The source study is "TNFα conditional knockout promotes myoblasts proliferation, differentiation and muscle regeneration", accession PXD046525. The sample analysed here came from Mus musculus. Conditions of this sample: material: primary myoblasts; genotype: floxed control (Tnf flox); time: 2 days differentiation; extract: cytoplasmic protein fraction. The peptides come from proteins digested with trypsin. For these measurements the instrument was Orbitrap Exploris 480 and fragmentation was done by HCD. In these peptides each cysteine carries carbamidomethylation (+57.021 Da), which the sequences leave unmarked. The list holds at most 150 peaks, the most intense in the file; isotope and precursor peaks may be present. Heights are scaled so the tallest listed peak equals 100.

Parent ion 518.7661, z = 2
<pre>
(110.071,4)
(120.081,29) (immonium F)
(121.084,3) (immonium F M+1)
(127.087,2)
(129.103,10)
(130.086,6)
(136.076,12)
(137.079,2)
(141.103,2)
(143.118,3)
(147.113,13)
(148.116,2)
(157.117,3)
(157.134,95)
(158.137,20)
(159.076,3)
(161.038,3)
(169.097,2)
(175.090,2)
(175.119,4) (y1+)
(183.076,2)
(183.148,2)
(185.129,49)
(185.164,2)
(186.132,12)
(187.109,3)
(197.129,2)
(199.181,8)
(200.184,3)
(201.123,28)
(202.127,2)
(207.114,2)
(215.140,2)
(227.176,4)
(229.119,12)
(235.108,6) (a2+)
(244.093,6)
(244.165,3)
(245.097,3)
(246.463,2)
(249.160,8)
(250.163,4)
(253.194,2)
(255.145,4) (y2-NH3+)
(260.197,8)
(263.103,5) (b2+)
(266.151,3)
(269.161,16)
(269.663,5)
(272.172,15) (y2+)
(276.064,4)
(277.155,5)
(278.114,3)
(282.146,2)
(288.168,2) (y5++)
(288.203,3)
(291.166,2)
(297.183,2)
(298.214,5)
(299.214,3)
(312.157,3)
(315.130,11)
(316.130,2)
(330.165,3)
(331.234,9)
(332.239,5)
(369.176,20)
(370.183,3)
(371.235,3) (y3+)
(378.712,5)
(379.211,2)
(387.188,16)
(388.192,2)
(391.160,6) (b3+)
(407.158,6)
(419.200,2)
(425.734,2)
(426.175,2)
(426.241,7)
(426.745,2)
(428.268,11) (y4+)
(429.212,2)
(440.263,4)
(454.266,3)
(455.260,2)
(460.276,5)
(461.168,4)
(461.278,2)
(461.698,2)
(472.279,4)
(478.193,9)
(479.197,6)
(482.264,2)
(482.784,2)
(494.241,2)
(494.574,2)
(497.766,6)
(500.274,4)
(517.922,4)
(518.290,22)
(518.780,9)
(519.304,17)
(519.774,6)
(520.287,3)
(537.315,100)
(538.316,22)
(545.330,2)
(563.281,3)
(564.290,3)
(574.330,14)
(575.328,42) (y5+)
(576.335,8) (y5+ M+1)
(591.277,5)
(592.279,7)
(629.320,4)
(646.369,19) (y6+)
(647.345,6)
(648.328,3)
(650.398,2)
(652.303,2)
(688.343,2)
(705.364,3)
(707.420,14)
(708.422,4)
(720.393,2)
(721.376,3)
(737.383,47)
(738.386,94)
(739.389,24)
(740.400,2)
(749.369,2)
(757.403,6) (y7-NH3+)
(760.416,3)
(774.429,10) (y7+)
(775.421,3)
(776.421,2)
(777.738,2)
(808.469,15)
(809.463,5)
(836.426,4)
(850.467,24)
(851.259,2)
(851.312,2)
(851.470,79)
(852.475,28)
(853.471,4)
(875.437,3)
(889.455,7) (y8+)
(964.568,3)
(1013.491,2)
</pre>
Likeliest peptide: FDQAFGVPR
Estimated confidence: near certain, 99%
PTMs: none | Calculated monoisotopic mass: 1035.5138 Da | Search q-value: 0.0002 | From protein: Heat shock protein beta-1 (Hspb1, P14602) | Position in protein: 30-38 | Neutral mass: 1035.518 Da